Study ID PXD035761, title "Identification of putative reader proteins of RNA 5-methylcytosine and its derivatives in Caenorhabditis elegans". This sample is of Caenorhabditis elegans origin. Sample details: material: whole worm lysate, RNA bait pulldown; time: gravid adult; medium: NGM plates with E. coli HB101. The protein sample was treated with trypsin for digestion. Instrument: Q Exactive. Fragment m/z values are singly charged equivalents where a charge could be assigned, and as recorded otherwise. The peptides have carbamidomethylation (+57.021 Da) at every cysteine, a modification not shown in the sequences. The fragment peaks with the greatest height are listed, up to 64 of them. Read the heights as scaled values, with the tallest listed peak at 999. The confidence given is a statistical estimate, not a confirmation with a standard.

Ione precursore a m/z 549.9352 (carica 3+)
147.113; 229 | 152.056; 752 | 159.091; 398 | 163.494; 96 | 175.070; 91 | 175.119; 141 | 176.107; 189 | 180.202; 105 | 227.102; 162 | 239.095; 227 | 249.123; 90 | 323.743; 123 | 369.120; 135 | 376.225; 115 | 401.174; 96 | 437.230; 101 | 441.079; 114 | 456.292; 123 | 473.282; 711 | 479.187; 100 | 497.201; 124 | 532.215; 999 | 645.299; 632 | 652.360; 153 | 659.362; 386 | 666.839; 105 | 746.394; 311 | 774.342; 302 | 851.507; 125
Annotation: y1 +R at 175.119; y4 +GQI at 473.282; y5 +W at 659.362; y6 +S at 746.394; b4 at 532.215; b5 +L at 645.299; b6 +E at 774.342; imm. W at 159.091
Interpretation: RMEDLEQSWGQIR
Confidence: high, 99%
Error: +0.2 ppm
Explained intensity: 54%
Backbone bonds with an ion: 7 of 12
Protein match: Spectrin alpha chain (spc-1, Q21408)
Position in protein: 1809-1821
Protein's organism: Caenorhabditis elegans
Observed mass: 1646.784 Da
Stretches of unproven order: R1-D4, G10-I12